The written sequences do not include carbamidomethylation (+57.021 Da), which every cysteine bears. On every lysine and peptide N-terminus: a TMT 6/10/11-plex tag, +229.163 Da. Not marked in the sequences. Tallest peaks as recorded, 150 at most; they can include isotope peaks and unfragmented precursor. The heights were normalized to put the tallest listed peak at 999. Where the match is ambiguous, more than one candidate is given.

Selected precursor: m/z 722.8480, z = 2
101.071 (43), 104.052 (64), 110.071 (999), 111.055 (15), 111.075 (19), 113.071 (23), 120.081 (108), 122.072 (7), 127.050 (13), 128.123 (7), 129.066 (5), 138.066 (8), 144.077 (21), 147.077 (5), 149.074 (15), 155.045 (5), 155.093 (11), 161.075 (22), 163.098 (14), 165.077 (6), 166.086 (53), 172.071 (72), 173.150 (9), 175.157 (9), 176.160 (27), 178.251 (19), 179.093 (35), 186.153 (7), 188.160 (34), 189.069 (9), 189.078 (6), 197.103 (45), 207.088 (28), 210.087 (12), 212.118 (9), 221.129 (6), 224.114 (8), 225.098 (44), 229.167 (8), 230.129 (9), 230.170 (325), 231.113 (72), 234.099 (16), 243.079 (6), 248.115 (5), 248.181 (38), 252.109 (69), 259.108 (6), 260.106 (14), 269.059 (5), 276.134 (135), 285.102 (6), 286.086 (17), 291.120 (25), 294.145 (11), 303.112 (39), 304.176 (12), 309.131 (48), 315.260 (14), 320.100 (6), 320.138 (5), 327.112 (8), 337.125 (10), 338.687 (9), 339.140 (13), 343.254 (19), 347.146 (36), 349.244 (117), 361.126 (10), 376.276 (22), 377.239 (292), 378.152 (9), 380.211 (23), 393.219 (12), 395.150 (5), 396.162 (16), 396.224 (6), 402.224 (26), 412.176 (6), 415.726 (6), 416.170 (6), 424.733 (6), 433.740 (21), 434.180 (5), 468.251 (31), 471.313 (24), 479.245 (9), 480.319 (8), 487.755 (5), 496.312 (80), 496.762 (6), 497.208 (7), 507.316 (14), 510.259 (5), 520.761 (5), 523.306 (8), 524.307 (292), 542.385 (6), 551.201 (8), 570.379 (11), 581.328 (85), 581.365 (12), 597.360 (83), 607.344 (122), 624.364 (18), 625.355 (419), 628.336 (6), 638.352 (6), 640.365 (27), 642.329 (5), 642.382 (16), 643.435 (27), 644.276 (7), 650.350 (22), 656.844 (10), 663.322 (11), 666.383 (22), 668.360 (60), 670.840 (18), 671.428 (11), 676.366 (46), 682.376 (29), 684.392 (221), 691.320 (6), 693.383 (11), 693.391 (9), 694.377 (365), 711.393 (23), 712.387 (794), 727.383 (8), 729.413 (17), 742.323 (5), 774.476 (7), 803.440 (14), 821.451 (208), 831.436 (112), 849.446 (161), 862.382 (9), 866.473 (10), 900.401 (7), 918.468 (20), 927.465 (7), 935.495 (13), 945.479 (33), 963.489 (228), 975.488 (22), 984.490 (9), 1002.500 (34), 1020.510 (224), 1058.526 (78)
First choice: FFTSHNGMQF
Match confidence: 0.99
Lower-ranked matches: n/a
Molecular formula: C64[13C]4H94N15[15N]O17S; Share of listed intensity explained: 79%; Bond coverage: 9 of 9; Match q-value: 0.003; Precursor neutral mass: 1443.681 Da; Termini: one end was not made by the enzyme
Peak identities: 101.071 (immonium Q), 104.052 (immonium M), 110.071 (immonium H), 111.075 (immonium H isotope), 120.081 (immonium F), 128.123 (reporter ion), 144.077 (NG-CO internal), 161.075 (GM-CO internal), 166.086 (y1), 172.071 (NG internal), 189.069 (GM internal), 197.103 (SH-CO internal), 207.088 (SH-H2O internal), 224.114 (HN-CO internal), 225.098 (SH internal), 230.170 (cleaved tag), 252.109 (HN internal), 260.106 (MQ internal), 276.134 (y2-H2O), 294.145 (y2), 303.112 (NGM internal), 309.131 (HNG internal), 339.140 (SHN internal), 349.244 (a1), 377.239 (b1), 396.162 (SHNG internal), 496.312 (a2), 524.307 (b2), 597.360 (a3), 607.344 (b3-H2O), 625.355 (b3), 684.392 (a4), 694.377 (b4-H2O), 712.387 (b4), 821.451 (a5), 831.436 (b5-H2O), 849.446 (b5), 935.495 (a6), 945.479 (b6-H2O), 963.489 (b6), 1002.500 (b7-H2O), 1020.510 (b7)

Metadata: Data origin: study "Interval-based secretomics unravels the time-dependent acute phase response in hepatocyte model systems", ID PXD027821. Material from Homo sapiens was analysed. Recorded for this sample: material: secretome (cell culture supernatant). Protein digestion was performed with trypsin. Instrument | Q Exactive.